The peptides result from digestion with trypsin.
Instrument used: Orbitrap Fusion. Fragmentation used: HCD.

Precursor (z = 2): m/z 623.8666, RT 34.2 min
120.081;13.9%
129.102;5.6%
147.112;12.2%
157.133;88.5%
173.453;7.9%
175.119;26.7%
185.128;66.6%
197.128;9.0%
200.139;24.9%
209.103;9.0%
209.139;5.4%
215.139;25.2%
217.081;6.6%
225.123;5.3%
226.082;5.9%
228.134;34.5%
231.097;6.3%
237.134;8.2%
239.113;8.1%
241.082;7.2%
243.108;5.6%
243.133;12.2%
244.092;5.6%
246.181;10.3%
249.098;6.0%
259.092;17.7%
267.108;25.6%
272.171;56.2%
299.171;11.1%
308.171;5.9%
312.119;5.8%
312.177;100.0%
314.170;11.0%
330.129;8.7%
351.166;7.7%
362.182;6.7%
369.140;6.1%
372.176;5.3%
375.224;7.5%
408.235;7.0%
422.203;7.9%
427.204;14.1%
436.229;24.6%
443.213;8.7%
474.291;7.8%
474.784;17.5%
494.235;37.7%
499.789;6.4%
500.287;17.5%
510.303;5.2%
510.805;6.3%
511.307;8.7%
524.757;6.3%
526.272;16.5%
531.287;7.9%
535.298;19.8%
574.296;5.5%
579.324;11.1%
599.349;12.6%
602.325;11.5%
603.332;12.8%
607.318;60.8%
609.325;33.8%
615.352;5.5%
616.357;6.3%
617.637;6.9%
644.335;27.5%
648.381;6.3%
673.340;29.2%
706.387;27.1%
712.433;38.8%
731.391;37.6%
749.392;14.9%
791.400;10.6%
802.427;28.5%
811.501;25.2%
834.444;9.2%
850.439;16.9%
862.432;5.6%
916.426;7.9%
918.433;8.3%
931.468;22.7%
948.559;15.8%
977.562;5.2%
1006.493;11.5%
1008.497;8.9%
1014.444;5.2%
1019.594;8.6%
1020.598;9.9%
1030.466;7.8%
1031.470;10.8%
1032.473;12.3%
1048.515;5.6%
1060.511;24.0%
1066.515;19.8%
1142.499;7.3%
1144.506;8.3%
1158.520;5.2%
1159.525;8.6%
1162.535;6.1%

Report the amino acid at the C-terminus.
The residue is arginine (R).

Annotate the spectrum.
y(1)+ +R 175.119
y(2)+ +P 272.171
y(5)+ +VVE 599.349
y(6)+ +L 712.433
y(7)+ +V 811.501
y(8)+ +H 948.559
y(8)++ 474.784
y(9)+ +A 1019.594
y(9)++ 510.303
b(2)+ +NL 228.134
b(3)+ +A 299.171
b(4)+ +H 436.229
b(5)+ +V 535.298
b(6)+ +L 648.381
a(2)+ 200.139
a(4)+ 408.235
precursor-NH3++ 615.352
int AHV 308.171
y(9)++ isotope 510.805
y(9)+ isotope 1020.598

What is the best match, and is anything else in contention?
NLAHVLVVEPR
Confidence: 99%
Likely also present: ALEEAGAEVEVK (2+, m/z 622.82): y(1)+ 147.112, b(2)+ 185.128, y(2)+ 246.181, b(3)+ 314.170, y(3)+ 375.224, b(4)+ 443.213, y(4)+ 474.291, y(5)+ 603.332, y(7)+ 731.391, y(8)+ 802.427, y(9)+ 931.468, y(10)+ 1060.511